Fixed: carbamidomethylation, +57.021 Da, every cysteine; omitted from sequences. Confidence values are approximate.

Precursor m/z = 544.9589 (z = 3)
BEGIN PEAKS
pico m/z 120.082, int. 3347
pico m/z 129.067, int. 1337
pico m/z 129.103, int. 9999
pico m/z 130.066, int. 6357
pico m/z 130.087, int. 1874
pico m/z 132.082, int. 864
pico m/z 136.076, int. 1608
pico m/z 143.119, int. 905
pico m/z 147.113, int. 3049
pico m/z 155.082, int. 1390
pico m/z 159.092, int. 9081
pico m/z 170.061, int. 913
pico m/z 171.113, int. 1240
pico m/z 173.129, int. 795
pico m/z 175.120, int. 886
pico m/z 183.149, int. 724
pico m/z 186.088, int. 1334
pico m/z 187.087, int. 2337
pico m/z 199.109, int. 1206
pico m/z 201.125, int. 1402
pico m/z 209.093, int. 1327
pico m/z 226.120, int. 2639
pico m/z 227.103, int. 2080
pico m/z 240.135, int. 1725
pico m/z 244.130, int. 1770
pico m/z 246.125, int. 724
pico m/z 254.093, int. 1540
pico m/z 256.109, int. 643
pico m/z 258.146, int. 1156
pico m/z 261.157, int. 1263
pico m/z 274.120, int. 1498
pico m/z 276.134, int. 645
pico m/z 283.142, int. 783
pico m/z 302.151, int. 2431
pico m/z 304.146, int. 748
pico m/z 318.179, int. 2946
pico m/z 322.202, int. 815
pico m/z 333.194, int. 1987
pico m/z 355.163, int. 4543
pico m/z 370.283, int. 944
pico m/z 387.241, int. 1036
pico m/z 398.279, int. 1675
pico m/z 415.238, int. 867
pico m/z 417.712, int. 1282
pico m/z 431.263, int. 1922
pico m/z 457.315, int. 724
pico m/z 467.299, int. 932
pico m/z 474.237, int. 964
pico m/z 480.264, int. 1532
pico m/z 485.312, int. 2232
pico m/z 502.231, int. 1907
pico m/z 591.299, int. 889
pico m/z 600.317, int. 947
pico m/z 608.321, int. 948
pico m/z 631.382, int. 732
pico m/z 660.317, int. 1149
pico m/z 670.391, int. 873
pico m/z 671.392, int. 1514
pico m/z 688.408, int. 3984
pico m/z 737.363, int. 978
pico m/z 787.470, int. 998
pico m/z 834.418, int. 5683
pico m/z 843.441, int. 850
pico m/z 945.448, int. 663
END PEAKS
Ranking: {"KVGISWQPEQFWK": 0.99}
Mods: none
Monoisotopic mass: 1631.8460 Da
Bonds covered: 9 of 12
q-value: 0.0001
What each peak is: 120.082 = immonium F | 129.103 = y1-H2O+ | 130.087 = y1-NH3+ | 147.113 = y1+ | 159.092 = immonium W | 240.135 = int(GIS-H2O) | 258.146 = int(GIS) | 333.194 = y2+ | 355.163 = int(QPE) | 370.283 = a4+ | 398.279 = b4+ | 417.712 = y6++ | 457.315 = a5+ | 467.299 = b5-H2O+ | 480.264 = y3+ | 485.312 = b5+ | 502.231 = int(PEQF) | 591.299 = y4-NH3+ | 608.321 = y4+ | 671.392 = b6+ | 737.363 = y5+ | 834.418 = y6+ | 945.448 = y7-NH3+

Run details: The study's record names Candidatus Kuenenia stuttgartensis and Candidatus Brocadia sapporoensis. The sample: material: enrichment culture biomass. Digestion protease: trypsin. Fragmentation was carried out by HCD, with Q Exactive as the instrument.